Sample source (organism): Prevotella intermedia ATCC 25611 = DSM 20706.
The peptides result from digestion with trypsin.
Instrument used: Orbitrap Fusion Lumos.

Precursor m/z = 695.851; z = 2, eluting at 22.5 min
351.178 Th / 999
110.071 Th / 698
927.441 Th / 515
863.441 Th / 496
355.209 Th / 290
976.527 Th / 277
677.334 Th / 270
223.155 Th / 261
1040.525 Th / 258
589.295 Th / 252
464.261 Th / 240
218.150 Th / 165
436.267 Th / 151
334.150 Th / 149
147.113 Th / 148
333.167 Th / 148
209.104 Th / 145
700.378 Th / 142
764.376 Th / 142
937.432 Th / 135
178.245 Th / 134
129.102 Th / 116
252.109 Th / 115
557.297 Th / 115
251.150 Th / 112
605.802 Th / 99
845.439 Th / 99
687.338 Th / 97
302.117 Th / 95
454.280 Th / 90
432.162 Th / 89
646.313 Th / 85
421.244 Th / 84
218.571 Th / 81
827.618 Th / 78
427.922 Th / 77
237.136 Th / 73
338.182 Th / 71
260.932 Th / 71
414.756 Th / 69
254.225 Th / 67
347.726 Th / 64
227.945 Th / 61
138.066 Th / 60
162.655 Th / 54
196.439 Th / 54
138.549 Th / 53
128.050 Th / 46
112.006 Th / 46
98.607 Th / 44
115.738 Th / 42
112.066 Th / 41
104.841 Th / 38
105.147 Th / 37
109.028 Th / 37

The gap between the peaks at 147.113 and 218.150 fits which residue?
The peaks are 71.037 apart, matching alanine (A) with residue mass 71.037.

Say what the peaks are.
110.071,Imm-H
129.102,y1-H2O
147.113,y1
209.104,int. HA
218.150,y2
223.155,int. HI-CO
237.136,int. VH
251.150,int. HI
252.109,int. NH
333.167,b3-H2O
334.150,b3-NH3
338.182,y3-NH3
351.178,b3
355.209,y3
436.267,y4-H2O
454.280,y4
464.261,b4
557.297,y9-CH4SO++
589.295,y9++
646.313,y10++
687.338,precursor-NH3++
700.378,y6-CH4SO
764.376,y6
863.441,y7-CH4SO
927.441,y7
937.432,b7
976.527,y8-CH4SO
1040.525,y8

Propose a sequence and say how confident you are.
{"VNHIYYM(+15.99)VHAK": "high, 99%"}

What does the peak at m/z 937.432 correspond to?
The signal at m/z 937.432 corresponds to b7, namely the first 7 residues (VNHIYYM), charge 1+.

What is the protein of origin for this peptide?
ATP-dependent RNA helicase (CTI18_00110, A0A2G8I8J8), residues 217 to 227 (not unique: other genes encoding it, 13).

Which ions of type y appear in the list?
y1, y2, y3, y4, y6, y7, y8, y9 and y10.

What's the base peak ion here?
What appears at m/z 351.178 is b3, namely the first 3 residues (VNH), charge 1+.